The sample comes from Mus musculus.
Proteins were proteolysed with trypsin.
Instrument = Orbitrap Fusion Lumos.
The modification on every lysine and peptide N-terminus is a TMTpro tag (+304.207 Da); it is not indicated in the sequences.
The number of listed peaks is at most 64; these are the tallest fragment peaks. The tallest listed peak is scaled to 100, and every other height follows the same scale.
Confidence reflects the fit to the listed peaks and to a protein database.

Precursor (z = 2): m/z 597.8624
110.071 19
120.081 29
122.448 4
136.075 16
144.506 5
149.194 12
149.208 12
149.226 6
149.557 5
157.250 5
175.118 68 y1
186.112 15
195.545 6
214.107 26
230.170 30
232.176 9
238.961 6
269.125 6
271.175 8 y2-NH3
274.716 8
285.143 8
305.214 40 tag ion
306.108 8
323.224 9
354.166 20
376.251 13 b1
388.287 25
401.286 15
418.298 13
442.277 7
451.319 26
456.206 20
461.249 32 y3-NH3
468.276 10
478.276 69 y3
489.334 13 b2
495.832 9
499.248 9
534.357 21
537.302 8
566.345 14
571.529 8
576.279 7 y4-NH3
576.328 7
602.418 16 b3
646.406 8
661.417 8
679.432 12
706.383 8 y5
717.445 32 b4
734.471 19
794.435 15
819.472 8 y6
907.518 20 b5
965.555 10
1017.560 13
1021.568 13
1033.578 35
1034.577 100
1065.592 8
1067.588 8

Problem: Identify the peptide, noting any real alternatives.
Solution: ALIDW(+3.99)IR - 0.90

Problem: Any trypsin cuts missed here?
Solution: There are none.

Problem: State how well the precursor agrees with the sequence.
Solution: The calculated m/z comes out at 597.8619, for an error of +0.8 ppm.

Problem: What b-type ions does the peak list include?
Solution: b1, b2, b3, b4 and b5.

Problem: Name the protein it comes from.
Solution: Carboxypeptidase D (Cpd, O89001), residues 239 to 245.